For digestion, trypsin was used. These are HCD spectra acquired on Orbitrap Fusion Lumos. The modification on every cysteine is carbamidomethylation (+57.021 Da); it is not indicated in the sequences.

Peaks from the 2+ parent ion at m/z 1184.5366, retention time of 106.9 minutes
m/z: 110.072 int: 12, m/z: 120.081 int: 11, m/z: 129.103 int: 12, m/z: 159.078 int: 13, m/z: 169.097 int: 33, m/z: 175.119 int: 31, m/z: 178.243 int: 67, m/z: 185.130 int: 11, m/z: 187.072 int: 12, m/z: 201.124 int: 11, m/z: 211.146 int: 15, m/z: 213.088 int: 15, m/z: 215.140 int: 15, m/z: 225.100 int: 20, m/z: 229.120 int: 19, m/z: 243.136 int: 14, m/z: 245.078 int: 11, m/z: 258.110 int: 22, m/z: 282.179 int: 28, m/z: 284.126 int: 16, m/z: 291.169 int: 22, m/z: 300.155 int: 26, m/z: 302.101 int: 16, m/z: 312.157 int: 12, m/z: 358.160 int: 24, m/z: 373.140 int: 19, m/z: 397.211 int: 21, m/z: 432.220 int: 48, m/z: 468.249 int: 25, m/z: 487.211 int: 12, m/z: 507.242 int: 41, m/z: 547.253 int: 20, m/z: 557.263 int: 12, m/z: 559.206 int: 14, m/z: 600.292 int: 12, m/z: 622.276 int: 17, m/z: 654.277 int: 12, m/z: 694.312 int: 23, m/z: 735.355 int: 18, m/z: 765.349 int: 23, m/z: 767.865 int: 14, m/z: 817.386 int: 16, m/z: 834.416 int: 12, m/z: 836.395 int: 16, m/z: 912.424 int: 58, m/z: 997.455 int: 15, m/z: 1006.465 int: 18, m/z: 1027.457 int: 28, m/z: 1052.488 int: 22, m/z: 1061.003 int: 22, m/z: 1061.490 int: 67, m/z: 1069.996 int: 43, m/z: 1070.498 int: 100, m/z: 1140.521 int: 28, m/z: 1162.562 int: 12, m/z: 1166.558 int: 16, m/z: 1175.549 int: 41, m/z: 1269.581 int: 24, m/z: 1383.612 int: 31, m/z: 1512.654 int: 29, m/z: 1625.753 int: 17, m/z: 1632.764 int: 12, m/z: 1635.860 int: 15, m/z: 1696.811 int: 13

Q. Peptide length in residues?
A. Its length is 21 residues.

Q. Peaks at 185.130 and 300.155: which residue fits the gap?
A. The observed gap, 115.025, agrees with the residue mass of aspartate (D), 115.027.

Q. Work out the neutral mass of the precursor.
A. Take the m/z, subtract 1.00728, multiply what remains by 2, and you get 2367.059 Da.

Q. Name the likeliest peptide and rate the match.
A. LADAADDALENELDFAFDQER
Confidence in the match: high, 99%

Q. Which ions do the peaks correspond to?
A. 175.119 -> y1; 432.220 -> y3; 547.253 -> y4; 694.312 -> y5; 765.349 -> y6; 912.424 -> y7; 1027.457 -> y8; 1140.521 -> y9; 1269.581 -> y10; 1383.612 -> y11; 1512.654 -> y12; 1625.753 -> y13; 1696.811 -> y14; 185.130 -> b2; 300.155 -> b3; 557.263 -> b6; 654.277 -> b7-H2O; 1175.549 -> prec-H2O²⁺; 258.110 -> int(ADA); 302.101 -> int(ADD); 358.160 -> int(ELD); 120.081 -> immonium F

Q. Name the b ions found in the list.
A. b2, b3 and b6.

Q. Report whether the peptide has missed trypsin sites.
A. Zero.